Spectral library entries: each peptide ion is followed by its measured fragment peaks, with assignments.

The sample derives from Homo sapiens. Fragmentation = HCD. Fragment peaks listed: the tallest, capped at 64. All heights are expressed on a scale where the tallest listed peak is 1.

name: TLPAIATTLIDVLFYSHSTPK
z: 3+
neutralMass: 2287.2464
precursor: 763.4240
peak_mz,Abundance,label
120.081,0.090,imm F
136.076,0.044,imm Y
141.102,0.266,internal PA-CO
169.097,0.620,internal PA
187.109,0.048,
187.144,1.000,a2+
215.139,0.234,b2+
229.118,0.051,internal ID
240.098,0.043,
244.166,0.218,y2+
256.129,0.057,
282.181,0.333,internal LPA
325.223,0.070,
345.213,0.071,y3+
353.218,0.180,internal PAIA
355.125,0.085,
369.214,0.094,
385.136,0.042,
387.224,0.083,internal IATT
391.244,0.049,
432.245,0.063,y4+
436.255,0.072,
451.266,0.060,
454.263,0.081,internal PAIAT
482.297,0.058,
483.738,0.065,y8++
498.292,0.050,
500.307,0.069,
519.293,0.054,
537.303,0.124,
540.284,0.050,y9++
555.315,0.100,internal PAIATT
569.304,0.104,y5+
632.376,0.043,
650.387,0.143,b7-H2O+
656.336,0.227,y6+
668.398,0.155,b7+
692.046,0.140,y19+++
692.380,0.243,y19+++ M+1
703.869,0.050,y12++
713.362,0.072,
714.395,0.045,
781.483,0.062,
810.934,0.068,y14++
819.398,0.357,y7+
842.403,0.085,
861.460,0.115,y15++
896.508,0.262,
896.978,0.163,y16++
897.492,0.292,
953.529,0.117,y17++
954.021,0.158,
966.468,0.519,y8+
970.462,0.082,
989.040,0.060,y18++
995.577,0.099,
1037.567,0.102,y19++
1041.500,0.113,
1079.552,0.372,y9+
1178.621,0.119,y10+
1293.647,0.326,y11+
1406.732,0.201,y12+
1519.815,0.066,y13+
1620.857,0.048,y14+
Match confidence: 0.99

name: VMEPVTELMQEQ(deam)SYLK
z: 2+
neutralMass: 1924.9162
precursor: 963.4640
peak_mz,Abundance,label
129.102,0.070,y1-H2O+
130.086,0.061,y1-NH3+
136.075,0.061,imm Y
147.112,0.141,y1+
155.118,0.369,
169.133,0.345,internal PV-CO
183.112,0.036,
197.128,0.273,internal PV
203.103,0.036,internal TE-CO
203.121,0.902,a2+
227.103,0.036,internal EP
231.097,0.051,internal TE
231.116,0.687,b2+
260.196,0.077,y2+
261.088,0.161,internal ME
280.164,0.142,internal PVT-H2O
298.174,0.139,internal PVT
344.181,0.046,internal TEL
348.278,0.039,
360.155,0.203,b3+
391.195,0.122,
409.205,0.068,
427.219,0.268,internal EPVT
457.208,0.130,b4+
510.291,0.172,y4+
512.306,0.046,
520.240,0.172,
538.248,0.054,
540.299,0.076,internal PVTEL
555.141,0.041,
556.273,0.080,b5+
621.318,0.039,y5-H2O+
639.331,0.214,y5+
671.347,0.056,
685.822,0.063,y11++
705.866,0.043,
709.125,0.066,
766.355,0.038,
768.378,0.243,y6+
771.086,0.038,
774.352,0.041,
774.880,0.198,y13-H2O++
783.887,0.739,y13++
784.881,0.077,
800.393,0.054,
847.824,0.038,
878.401,0.047,
879.408,0.065,y7-NH3+
896.441,0.343,y7+
992.440,0.048,
1027.473,0.744,y8+
1057.491,0.045,
1118.577,0.077,
1123.498,0.047,
1140.560,0.646,y9+
1189.598,0.044,
1269.606,0.430,y10+
1370.650,1.000,y11+
1372.632,0.059,
1438.578,0.045,
1443.716,0.044,
1469.706,0.121,y12+
1566.771,0.787,y13+
1695.807,0.156,y14+
Match confidence: 0.99